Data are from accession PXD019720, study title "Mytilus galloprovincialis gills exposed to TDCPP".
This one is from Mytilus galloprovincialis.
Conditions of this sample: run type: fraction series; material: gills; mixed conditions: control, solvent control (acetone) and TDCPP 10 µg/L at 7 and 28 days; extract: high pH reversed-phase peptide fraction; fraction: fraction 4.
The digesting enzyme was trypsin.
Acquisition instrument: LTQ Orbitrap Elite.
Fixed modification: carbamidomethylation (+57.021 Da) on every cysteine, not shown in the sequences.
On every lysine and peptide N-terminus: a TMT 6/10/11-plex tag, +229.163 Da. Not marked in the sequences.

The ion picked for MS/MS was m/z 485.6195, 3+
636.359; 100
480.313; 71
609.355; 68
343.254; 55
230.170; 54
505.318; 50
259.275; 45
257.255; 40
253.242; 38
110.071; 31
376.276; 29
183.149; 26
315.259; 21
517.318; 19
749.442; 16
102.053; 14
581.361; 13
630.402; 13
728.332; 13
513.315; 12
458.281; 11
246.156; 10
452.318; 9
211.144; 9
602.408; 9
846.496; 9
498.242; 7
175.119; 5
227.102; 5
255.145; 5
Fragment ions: 376.276 y1 +K; 505.318 y2 +E; 636.359 y3 +M; 749.442 y4 +I; 846.496 y5 +P; 343.254 b1 +I; 480.313 b2 +H; 609.355 b3 +E; 315.259 a1; 452.318 a2; 581.361 a3; 183.149 internal PI-CO; 211.144 internal PI; 227.102 internal EP; 102.053 imm. E; 110.071 imm. H; 230.170 cleaved tag
Candidate: IHEPIMEK
Conf.: 0.99
Next best: nothing close
Elemental formula: C60[13C]8H113N13[15N]2O17S; Calculated mass: 1453.8369 Da; Cleavages seen: 7 of 7; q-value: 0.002; Source protein: Eukaryotic translation initiation factor 3 subunit A (MGAL_10B047468, A0A8B6EYI6); Organism: Mytilus galloprovincialis